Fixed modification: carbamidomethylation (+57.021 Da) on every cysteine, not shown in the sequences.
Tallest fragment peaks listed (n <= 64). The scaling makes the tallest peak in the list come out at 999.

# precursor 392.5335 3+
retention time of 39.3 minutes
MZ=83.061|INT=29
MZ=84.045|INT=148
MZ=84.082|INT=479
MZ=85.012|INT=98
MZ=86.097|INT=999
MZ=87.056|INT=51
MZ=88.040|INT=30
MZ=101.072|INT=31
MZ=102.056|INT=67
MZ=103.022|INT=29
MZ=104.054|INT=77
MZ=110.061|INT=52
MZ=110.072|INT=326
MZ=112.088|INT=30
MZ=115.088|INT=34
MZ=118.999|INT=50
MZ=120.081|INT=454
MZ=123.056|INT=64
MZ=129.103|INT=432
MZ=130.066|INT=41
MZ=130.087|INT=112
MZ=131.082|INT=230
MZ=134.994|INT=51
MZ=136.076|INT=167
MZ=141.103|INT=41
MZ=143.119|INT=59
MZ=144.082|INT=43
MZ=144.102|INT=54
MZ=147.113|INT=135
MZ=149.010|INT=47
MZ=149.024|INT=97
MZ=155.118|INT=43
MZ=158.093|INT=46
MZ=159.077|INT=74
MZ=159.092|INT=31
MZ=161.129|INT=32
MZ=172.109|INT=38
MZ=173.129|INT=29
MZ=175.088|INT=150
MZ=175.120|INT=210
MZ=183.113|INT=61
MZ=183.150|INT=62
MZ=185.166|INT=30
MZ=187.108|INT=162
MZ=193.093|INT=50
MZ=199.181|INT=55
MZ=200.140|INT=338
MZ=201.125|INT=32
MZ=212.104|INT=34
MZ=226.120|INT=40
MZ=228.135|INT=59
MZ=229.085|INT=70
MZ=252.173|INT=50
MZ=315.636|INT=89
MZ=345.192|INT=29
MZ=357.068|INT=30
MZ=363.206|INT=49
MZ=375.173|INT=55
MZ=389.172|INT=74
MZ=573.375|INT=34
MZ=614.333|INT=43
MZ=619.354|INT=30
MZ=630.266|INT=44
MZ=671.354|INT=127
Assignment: HPEHEFVIPA (confidence 0.80)
Peak assignments: 84.045 -> immonium E-18; 86.097 -> immonium L/I; 102.056 -> immonium E; 110.072 -> immonium H; 120.081 -> immonium F; 187.108 -> y2; 315.636 -> b5(2+); 389.172 -> b6(2+); 630.266 -> b5

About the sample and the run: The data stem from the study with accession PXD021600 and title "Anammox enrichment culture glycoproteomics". Species listed for the study: Candidatus Kuenenia stuttgartensis and Candidatus Brocadia sapporoensis. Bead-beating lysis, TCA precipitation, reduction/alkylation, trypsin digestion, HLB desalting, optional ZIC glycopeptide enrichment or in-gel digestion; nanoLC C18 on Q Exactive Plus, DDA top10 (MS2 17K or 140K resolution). Recorded for this sample: material: enrichment culture biomass. Proteins were subjected to digestion with trypsin. Fragmentation mode: HCD.